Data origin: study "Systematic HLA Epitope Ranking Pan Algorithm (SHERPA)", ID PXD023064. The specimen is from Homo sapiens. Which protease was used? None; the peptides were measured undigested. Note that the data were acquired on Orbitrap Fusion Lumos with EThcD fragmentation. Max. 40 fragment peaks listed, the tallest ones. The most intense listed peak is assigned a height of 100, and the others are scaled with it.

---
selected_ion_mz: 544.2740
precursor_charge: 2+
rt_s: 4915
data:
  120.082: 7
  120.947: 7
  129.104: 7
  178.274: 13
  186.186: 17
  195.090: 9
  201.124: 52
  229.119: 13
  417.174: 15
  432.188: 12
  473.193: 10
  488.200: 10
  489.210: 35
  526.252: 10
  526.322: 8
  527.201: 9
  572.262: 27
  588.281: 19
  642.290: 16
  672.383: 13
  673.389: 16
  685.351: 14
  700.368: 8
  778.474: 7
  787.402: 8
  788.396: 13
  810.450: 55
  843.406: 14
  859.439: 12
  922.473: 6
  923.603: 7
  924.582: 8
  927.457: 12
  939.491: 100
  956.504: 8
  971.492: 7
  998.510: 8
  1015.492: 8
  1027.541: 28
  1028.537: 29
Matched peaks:
* 120.082 = Imm-F
* 195.090 = int(GH)
* 201.124 = a2
* 229.119 = b2
* 432.188 = y3
* 473.193 = z4
* 489.210 = y4
* 572.262 = z5
* 588.281 = y5
* 672.383 = c7-H
* 673.389 = c7
* 685.351 = z6
* 788.396 = y7
* 810.450 = c8
* 843.406 = z8
* 859.439 = y8
* 922.473 = b9
* 939.491 = c9
* 956.504 = z9
Best match: DIASLVGHEF (confident, 99%)
PTMs: none; Precursor mass error: -1.0 ppm; Matched intensity: 64%; From protein: RILP-like protein 1 (RILPL1, Q5EBL4); Measured neutral mass: 1086.533 Da